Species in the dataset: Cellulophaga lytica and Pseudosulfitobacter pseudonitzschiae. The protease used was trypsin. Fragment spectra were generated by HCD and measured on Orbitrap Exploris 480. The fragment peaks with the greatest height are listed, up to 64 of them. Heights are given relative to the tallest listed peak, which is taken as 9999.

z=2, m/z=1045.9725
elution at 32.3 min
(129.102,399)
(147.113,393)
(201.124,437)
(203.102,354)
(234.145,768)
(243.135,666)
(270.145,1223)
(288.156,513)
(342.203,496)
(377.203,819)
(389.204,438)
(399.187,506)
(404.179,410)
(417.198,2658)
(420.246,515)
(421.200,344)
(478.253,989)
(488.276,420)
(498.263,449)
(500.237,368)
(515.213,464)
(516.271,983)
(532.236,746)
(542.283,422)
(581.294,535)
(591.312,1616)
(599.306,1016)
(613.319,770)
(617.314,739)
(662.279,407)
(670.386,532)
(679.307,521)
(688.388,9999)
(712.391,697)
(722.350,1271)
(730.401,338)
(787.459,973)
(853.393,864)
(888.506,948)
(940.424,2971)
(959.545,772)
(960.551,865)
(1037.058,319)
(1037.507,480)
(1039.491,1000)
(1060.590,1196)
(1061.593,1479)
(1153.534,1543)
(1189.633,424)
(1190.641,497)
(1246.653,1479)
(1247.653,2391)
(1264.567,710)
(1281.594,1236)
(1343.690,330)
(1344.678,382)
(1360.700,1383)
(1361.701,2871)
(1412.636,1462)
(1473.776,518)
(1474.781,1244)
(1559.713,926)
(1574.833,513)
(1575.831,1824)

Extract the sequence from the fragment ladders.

The precursor ion (m/z 1045.9725, charge 2+) has a neutral mass of 2089.930 Da.

y series | from C-terminus | start H2O + H+ (19.018):
y1 147.113: +128.095 = K
y2 234.145: +87.032 = S
y4 420.246: +186.101 = tentatively S + V, order unknown
y6 591.312: +171.066 = tentatively G + N, order unknown
y7 722.350: +131.038 = M
y8 853.393: +131.043 = M
y9 940.424: +87.031 = S
y10 1039.491: +99.067 = V
y11 1153.534: +114.043 = N
y12 1281.594: +128.060 = Q
y13 1412.636: +131.042 = M
y14 1559.713: +147.077 = F
Mass difference, last y ion to MH+: 531.22 = a gap that this step does not resolve

With a proton (1.007) as the starting point, the b ladder from the N-terminus reads:
b2 203.102: +202.095 = tentatively A + M, or C + V, or T + T, order unknown
b4 404.179: +201.077 = tentatively N + S, order unknown
b5 532.236: +128.057 = Q
b6 679.307: +147.071 = F

These steps get as far as (202.095 Da)(201.077 Da)QFMQNVSMM(171.066 Da)(186.101 Da)SK, leaving the gaps open.

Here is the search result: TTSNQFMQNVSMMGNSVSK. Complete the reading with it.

202.095 = TT (calculated 202.095)
201.077 = SN (calculated 201.075)
171.066 = GN (calculated 171.064)
186.101 = SV (calculated 186.100)
The peptide's calculated mass is 2089.923 Da.

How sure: 99%
Annotation:
147.113 y1 +K
234.145 y2 +S
420.246 y4 +SV
591.312 y6 +GN
722.350 y7 +M
853.393 y8 +M
940.424 y9 +S
1039.491 y10 +V
1153.534 y11 +N
1281.594 y12 +Q
1412.636 y13 +M
1559.713 y14 +F
203.102 b2 +TT
404.179 b4 +SN
532.236 b5 +Q
679.307 b6 +F
129.102 y1-H2O
1264.567 y12-NH3
515.213 b5-NH3
662.279 b6-NH3
Likely co-fragmented peptide: SSLEVTLNGETATVPLTTEK/2 at m/z 1045.55, with b3 288.156, y3 377.203, b4 417.198, y4 478.253, b5 516.271, b6 617.314, y6 688.388, b7 730.401, y7 787.459, y8 888.506, y9 959.545, y10 1060.590, y11 1189.633, y12 1246.653, y13 1360.700, y14 1473.776, y15 1574.833